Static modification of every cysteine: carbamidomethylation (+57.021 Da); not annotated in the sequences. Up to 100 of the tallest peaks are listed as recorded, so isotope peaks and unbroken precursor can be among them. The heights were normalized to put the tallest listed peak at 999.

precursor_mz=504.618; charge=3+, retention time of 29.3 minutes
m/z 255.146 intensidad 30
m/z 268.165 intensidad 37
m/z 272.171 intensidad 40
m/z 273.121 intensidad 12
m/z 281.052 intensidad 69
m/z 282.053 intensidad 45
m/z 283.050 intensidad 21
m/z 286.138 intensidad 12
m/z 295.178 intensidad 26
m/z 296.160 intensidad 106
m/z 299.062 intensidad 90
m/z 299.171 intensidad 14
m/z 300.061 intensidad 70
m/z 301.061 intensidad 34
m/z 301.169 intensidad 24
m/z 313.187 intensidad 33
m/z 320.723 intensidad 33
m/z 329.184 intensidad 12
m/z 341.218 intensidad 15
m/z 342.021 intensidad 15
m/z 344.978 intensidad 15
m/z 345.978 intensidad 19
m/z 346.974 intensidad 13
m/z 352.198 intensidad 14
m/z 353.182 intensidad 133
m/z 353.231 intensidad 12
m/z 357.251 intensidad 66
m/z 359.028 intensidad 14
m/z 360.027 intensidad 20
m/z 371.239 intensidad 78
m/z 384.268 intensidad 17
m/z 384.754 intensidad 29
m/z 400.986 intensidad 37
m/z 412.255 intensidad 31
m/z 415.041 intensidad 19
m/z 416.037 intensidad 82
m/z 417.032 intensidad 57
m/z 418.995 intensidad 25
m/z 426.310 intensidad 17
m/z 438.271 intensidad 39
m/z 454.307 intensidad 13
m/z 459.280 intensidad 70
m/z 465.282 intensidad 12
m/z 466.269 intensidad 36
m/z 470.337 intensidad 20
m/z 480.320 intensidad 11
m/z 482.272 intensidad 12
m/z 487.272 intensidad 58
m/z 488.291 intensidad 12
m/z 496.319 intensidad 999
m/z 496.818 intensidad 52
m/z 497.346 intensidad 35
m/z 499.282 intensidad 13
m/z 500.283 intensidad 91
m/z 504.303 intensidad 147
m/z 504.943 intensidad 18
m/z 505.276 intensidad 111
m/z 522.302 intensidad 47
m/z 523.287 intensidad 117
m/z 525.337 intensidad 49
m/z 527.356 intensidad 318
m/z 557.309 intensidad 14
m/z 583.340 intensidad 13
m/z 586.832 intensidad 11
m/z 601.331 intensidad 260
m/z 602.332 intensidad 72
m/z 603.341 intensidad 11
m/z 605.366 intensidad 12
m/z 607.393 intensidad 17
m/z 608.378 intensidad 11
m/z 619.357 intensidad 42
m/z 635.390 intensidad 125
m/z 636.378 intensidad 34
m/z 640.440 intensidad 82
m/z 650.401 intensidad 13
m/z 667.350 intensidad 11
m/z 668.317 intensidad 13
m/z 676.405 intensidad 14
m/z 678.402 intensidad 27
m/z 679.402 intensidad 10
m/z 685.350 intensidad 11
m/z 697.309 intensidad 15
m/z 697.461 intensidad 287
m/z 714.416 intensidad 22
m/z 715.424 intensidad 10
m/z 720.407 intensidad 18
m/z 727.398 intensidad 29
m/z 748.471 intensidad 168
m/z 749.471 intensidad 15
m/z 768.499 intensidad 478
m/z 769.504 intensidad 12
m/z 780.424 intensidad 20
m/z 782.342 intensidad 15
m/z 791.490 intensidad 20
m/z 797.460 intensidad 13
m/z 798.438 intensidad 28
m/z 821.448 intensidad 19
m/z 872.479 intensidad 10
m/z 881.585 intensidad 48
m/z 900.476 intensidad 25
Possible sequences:
* LLSQGLDAITEVPR	very likely, 90%
Modifications: none | Matched intensity: 13% | Bonds covered: 8 of 13 | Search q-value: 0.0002 | Protein: Polyketide synthase (MXAN_4528, Q1D3S7) | Position in protein: 61-74 | Neutral mass: 1510.832 Da | Residues whose order the peaks leave open: L1-G5, P13-R14
Annotated peaks:
- 272.171: y2
- 371.239: y3
- 500.283: y4
- 601.331: y5
- 301.169: y5^2+
- 714.416: y6
- 900.476: y8
- 499.282: b5
- 727.398: b7
- 798.438: b8
- 255.146: y2-NH3
- 353.231: y3-H2O
- 482.272: y4-H2O
- 780.424: b8-H2O
- 602.332: y5 13C
- 603.341: y5 13C2
- 715.424: y6 13C
Further peaks fit a co-eluting peptide: QLAGLGLLPK, 2+, precursor 505.32. Ions: b3 313.187, y3 357.251, y4 470.337, y5 527.356, y6 640.440, y7 697.461, y8 768.499, y9 881.585

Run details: The biological source of the sample is Myxococcus xanthus DK 1622. Sample conditions: strain: DK1622 background; material: cells. Proteolysis: trypsin. Measured on Orbitrap Exploris 480 (HCD).